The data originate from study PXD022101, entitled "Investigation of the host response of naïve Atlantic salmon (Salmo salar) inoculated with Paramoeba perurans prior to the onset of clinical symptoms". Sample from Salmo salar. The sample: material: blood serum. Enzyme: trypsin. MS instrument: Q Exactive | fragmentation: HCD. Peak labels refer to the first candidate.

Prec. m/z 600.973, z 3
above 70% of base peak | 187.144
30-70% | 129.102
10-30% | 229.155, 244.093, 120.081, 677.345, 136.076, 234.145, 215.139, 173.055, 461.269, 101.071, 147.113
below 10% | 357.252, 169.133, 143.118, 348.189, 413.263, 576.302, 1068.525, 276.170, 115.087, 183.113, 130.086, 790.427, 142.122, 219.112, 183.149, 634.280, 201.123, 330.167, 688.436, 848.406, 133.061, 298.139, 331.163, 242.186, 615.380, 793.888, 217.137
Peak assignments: y1 (147.113), y2 (234.145), y3 (348.189), y4 (461.269), y5 (576.302), y6 (677.345), y7 (790.427), y9 (1068.525), y13^2 (793.888), b2 (215.139), b3 (330.167), b7 (848.406), y1-H2O (129.102), y1-NH3 (130.086), y3-NH3 (331.163), a2 (187.144), int. DQ (244.093), int. FK (276.170), Imm-Q (101.071), Imm-F (120.081), Imm-Y (136.076)
Call: TIDQFKDYITDLNSK - 0.99
Modifications: none; Calculated monoisotopic mass: 1799.8941 Da; Cleavages seen: 11 of 14; Observed mass: 1799.897 Da